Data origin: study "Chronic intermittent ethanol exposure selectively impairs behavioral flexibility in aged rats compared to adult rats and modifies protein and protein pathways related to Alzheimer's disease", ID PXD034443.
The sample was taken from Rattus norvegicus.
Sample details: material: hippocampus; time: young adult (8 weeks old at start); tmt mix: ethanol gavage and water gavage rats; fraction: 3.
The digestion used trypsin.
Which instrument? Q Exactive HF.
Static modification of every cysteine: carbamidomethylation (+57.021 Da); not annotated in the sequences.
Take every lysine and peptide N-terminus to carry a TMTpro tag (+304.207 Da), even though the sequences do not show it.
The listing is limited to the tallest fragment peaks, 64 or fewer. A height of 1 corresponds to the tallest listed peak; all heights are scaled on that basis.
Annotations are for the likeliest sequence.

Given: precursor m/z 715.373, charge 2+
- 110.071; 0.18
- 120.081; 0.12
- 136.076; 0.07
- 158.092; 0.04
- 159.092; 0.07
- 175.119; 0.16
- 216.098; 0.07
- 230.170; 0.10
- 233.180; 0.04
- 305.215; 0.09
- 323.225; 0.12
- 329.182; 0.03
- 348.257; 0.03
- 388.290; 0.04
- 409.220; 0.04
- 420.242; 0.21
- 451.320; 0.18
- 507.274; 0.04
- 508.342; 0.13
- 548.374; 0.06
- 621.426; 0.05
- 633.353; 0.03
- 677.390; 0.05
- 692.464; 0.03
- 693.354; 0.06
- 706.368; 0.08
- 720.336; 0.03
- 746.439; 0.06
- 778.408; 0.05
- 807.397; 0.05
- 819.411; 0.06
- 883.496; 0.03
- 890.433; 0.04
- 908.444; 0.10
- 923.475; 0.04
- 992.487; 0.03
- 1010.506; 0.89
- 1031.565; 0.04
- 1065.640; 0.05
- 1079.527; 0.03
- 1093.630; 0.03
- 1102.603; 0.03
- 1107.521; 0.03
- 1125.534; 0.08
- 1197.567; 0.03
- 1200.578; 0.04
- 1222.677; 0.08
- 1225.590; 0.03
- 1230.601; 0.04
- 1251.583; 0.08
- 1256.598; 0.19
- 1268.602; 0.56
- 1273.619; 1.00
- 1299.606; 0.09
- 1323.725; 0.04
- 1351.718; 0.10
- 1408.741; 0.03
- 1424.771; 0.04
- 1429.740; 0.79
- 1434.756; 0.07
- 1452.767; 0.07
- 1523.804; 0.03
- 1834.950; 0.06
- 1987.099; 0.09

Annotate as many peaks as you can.
175.119 (y1), 409.220 (y3), 923.475 (y7), 1010.506 (y8), 420.242 (b1), 507.274 (b2), 693.354 (b3), 807.397 (b4), 908.444 (b5), 158.092 (y1-NH3), 992.487 (y8-H2O), 890.433 (b5-H2O), 706.368 (prec-H2O++), 1429.740 (prec), 329.182 (int. NTI), 120.081 (imm(F)), 159.092 (imm(W)), 305.215 (intact tag)

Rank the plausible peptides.
N(+0.98)SWNTISFR, probability 99%